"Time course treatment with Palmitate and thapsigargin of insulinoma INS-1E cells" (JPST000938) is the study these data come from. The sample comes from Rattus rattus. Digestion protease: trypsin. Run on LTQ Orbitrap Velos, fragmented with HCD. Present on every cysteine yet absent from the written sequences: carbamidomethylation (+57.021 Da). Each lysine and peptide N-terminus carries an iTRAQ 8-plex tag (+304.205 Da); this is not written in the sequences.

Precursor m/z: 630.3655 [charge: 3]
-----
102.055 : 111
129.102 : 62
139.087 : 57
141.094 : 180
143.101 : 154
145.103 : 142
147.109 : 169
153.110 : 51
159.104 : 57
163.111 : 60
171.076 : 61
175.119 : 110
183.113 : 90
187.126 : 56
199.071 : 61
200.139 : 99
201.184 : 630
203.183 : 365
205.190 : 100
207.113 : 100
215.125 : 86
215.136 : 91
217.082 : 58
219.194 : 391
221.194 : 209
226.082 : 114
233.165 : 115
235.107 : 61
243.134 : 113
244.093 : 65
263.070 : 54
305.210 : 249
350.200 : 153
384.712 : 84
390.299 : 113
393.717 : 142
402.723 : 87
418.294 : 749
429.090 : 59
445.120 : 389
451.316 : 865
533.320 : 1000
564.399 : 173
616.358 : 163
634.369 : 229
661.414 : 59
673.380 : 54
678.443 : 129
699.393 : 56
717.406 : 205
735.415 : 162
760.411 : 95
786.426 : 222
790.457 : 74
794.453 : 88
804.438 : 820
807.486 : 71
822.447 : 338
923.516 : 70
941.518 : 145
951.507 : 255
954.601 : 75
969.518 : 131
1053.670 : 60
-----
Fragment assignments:
m/z 451.316: y1
m/z 564.399: y2
m/z 678.443: y3
m/z 807.486: y4
m/z 418.294: b1
m/z 533.320: b2
m/z 634.369: b3
m/z 735.415: b4
m/z 822.447: b5
m/z 969.518: b6
m/z 661.414: y3-NH3
m/z 790.457: y4-NH3
m/z 616.358: b3-H2O
m/z 717.406: b4-H2O
m/z 804.438: b5-H2O
m/z 951.507: b6-H2O
m/z 390.299: a1
m/z 794.453: a5
m/z 941.518: a6
m/z 199.071: int(DT-H2O)
m/z 207.113: int(SF-CO)
m/z 215.136: int(LE-CO)
m/z 217.082: int(DT)
m/z 226.082: int(EN-H2O)
m/z 235.107: int(SF)
m/z 243.134: int(LE)
m/z 244.093: int(EN)
m/z 102.055: imm. E
m/z 305.210: intact tag
Best hit: IDTTSFLENLK
Match confidence: near certain, 99%
Chemical formula: C71[13C]14H141N19[15N]2O26; Calculated monoisotopic mass: 1888.0767 Da; Error: -1.1 ppm; Bond coverage: 10 of 10; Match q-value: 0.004; Source protein: Kinetochore scaffold 1 (Knl1, D3Z896); Protein positions: 177-187; Neutral mass: 1888.075 Da; Order taken from the database: none